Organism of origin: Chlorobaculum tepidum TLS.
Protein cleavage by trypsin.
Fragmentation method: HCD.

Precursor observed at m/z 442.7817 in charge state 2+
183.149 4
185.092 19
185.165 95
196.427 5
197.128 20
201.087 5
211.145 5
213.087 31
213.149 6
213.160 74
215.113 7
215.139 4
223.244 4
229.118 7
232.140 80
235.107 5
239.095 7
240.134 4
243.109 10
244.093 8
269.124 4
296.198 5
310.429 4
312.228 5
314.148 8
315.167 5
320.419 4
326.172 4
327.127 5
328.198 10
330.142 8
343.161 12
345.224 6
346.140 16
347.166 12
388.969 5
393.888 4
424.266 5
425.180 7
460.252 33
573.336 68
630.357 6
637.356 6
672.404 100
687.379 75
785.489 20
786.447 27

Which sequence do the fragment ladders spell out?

The precursor is at m/z 442.7817, its charge is 2+, and its neutral mass is 883.549 Da.

y series, C-terminal residue first, counted from water plus a proton (19.018):
y2 232.140: +213.122 = perhaps G + R, or N + V (order unknown)
y3 347.166: +115.026 = D
y4 460.252: +113.086 = L/I
y5 573.336: +113.084 = L/I
y6 672.404: +99.068 = V
y7 785.489: +113.085 = L/I
Subtract the last y ion from the whole peptide (MH+): 99.07 = V

b ladder (N-terminus first), start = proton (1.007):
b2 213.160: +212.153 = perhaps L/I + V (order unknown)
b3 312.228: +99.068 = V

These steps get as far as VLVLLD[gap 213.122], leaving the gaps open. Read L as L or I.

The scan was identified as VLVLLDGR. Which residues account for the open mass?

213.122: GR, 213.123 by calculation
The whole peptide comes to 883.549 Da, against 883.549 measured.

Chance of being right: 0.99
What each peak is:
mz,ion
232.140,y2 +GR
347.166,y3 +D
460.252,y4 +L
573.336,y5 +L
672.404,y6 +V
785.489,y7 +L
213.160,b2 +VL
312.228,b3 +V
215.113,y2-NH3
330.142,y3-NH3
185.165,a2
229.118,LD internal